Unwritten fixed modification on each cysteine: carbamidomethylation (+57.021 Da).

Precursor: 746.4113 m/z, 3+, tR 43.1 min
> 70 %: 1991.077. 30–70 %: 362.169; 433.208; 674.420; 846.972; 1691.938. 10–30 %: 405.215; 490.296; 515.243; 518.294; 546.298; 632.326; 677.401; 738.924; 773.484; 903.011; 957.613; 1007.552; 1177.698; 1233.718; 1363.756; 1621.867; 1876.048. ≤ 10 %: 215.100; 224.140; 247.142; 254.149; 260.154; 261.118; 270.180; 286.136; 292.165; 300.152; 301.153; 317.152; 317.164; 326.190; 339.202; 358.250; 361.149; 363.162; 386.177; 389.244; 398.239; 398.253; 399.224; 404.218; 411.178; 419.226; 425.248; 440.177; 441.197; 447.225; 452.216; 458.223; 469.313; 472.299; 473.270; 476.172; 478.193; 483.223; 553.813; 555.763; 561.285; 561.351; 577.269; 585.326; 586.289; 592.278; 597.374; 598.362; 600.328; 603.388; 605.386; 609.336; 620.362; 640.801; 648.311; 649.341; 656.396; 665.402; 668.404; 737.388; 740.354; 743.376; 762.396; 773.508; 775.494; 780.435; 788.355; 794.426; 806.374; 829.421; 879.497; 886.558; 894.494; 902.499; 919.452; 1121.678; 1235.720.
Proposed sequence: FVDAISQIEGGYALVAITNKK
Probability correct: 99%
Other contenders: none found
PTMs: none
Elemental formula: C102H165N25O31
Calculated monoisotopic mass: 2236.2103 Da
Precursor mass error: +0.8 ppm
Intensity explained: 54%
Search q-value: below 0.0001
Taxon: Caulobacter vibrioides
Residues whose order the peaks leave open: F1-V2, S6-Q7, E9-G10, G11-Y12, N19-K21
Ions assigned: 215.100 (internal VD) | 247.142 (b2) | 300.152 (internal DAI) | 362.169 (b3) | 389.244 (y3) | 399.224 (internal VDAI) | 405.215 (a4) | 433.208 (b4) | 458.223 (internal SQIE) | 473.270 (y4-NH3) | 490.296 (y4) | 518.294 (a5) | 546.298 (b5) | 603.388 (y5) | 609.336 (y12-NH3++) | 674.420 (y6) | 738.924 (y14++) | 743.376 (b7-H2O) | 773.484 (y7) | 794.426 (y15-NH3++) | 886.558 (y8) | 894.494 (y17-NH3++) | 903.011 (y17++) | 957.613 (y9) | 1177.698 (y11) | 1363.756 (y13) | 1691.938 (y16) | 1876.048 (y18) | 1991.077 (y19)

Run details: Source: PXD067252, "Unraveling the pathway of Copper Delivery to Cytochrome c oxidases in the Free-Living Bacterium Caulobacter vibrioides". The sample was taken from Caulobacter vibrioides NA1000. Sample conditions: strain: NA1000; material: whole cells. Digestion protease: trypsin. What were the spectra measured on? timsTOF Pro.